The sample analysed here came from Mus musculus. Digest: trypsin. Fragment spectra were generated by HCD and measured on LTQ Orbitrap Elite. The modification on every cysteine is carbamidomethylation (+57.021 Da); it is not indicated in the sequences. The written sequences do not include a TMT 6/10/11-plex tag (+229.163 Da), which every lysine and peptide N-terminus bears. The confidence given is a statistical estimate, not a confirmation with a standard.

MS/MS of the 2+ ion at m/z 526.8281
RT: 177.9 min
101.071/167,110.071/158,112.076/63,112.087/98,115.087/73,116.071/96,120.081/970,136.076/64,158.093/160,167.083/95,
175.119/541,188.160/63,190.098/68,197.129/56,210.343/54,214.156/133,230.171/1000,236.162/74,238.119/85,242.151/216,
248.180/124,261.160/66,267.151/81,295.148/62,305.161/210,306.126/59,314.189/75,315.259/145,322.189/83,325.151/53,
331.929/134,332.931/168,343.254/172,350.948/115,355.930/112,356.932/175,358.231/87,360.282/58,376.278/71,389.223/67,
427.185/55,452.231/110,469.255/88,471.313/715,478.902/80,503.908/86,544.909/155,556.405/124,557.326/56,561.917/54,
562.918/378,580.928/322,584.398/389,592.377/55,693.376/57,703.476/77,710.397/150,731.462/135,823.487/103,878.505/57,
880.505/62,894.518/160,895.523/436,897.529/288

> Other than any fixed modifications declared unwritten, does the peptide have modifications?
None to report.

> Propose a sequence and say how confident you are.
AGILFFR [95%]

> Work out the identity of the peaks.
tag ion 230.171
imm F 120.081
b3+ 471.313
y1+ 175.119
b4+ 584.398
y2-NH3+ 305.161
y1-NH3+ 158.093
b5+ 731.462
a4+ 556.405
y3-NH3+ 452.231
imm R-NH3 112.087
y3+ 469.255
b2+ 358.231
y2+ 322.189
a5+ 703.476

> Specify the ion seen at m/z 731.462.
m/z: 731.462 | Ion: b5+ | Description: the first 5 residues (AGILF), charge 1+

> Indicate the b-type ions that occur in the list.
b2, b3, b4 and b5.

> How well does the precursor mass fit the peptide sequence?
Calculation gives m/z 526.8263, hence an error of +3.3 ppm.